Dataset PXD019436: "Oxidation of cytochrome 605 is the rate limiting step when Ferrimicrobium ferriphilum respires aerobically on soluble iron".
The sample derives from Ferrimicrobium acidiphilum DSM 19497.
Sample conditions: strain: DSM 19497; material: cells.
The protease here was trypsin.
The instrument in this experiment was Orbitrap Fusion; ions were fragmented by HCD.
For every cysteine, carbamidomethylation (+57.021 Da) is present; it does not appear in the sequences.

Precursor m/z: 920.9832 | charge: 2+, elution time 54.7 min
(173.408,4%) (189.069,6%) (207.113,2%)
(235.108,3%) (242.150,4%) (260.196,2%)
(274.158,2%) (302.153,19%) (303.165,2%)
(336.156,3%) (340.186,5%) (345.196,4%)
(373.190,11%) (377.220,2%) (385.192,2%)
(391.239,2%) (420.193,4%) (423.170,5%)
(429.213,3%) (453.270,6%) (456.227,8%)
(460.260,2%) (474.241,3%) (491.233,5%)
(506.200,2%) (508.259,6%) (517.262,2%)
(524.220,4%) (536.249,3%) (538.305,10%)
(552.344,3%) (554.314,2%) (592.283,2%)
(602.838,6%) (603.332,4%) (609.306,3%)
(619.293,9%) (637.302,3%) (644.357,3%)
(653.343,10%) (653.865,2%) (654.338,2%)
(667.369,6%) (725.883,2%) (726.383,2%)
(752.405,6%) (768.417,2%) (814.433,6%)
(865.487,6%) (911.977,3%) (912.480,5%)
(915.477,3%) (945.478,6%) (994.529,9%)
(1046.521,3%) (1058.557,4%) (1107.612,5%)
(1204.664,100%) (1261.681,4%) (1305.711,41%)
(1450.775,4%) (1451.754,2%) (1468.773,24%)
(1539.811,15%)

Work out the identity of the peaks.
189.069 = b2; 207.113 = internal AY-CO; 235.108 = internal AY; 242.150 = internal GIA; 260.196 = y2; 274.158 = a3; 302.153 = b3; 336.156 = internal AYT; 340.186 = internal PIE; 345.196 = a4; 373.190 = b4; 391.239 = y3; 453.270 = internal PIEI; 508.259 = a5; 536.249 = b5; 538.305 = y4; 554.314 = y9²⁺; 602.838 = y10²⁺; 609.306 = a6; 619.293 = b6-H2O; 637.302 = b6; 644.357 = y11-H2O²⁺; 667.369 = internal PIEIVD; 725.883 = y12-H2O²⁺; 726.383 = y12-NH3²⁺; 752.405 = y6; 865.487 = y7; 911.977 = precursor-H2O²⁺; 912.480 = precursor-NH3²⁺; 994.529 = y8; 1107.612 = y9; 1204.664 = y10; 1305.711 = y11; 1450.775 = y12-H2O; 1451.754 = y12-NH3; 1468.773 = y12; 1539.811 = y13

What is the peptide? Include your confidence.
MGIAYTPIEIVDFMLK
Estimated probability: 0.99